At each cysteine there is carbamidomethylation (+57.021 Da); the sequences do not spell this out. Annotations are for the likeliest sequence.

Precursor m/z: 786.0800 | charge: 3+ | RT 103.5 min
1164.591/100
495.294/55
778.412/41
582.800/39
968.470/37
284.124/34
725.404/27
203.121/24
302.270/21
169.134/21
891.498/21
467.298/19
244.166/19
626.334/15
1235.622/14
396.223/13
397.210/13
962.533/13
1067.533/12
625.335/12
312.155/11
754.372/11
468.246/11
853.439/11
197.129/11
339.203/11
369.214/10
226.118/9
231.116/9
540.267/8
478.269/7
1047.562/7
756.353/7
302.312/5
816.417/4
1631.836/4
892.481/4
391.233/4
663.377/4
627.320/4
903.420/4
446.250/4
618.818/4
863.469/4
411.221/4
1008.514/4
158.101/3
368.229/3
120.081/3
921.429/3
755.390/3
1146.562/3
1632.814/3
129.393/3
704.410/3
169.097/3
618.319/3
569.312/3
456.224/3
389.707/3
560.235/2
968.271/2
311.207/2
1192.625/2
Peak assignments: 244.166 y2; 391.233 y3; 478.269 y4; 625.335 y5; 754.372 y6; 853.439 y7; 968.470 y8; 1067.533 y9; 1164.591 y10; 582.800 y10^2; 1235.622 y11; 618.319 y11^2; 1631.836 y15; 816.417 y15^2; 231.116 b2; 456.224 b5; 569.312 b6; 626.334 b7; 725.404 b8; 1008.514 b11; 1192.625 b13; 1146.562 y10-H2O; 203.121 a2; 169.097 int(PA); 169.134 int(VP-CO); 197.129 int(VP); 226.118 int(PGA); 284.124 int(PAD); 312.155 int(PVD); 339.203 int(PGAL); 396.223 int(PGALG); 397.210 int(PADL); 411.221 int(PVDV); 468.246 int(PADLA); 495.294 int(PGALGV); 540.267 int(PVDVE); 120.081 F immonium; 618.818 y11^2 13C
Likeliest peptide: MVPGALGVPADLAPVDVEFSFPK [99%]
Modified residues: none
Formula: C110H170N24O31S
Precursor mass error: -0.1 ppm
Explained intensity: 74%
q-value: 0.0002
Observed mass: 2355.218 Da
Order not fixed by the main ion series: M1-V2, P3-A5, P9-D11, P22-K23

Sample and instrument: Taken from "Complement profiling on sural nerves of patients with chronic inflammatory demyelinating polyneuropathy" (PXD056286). Species: Homo sapiens. The sample: material: sural nerve. Proteins were proteolysed with trypsin. Note that the data were acquired on Q Exactive HF with HCD fragmentation.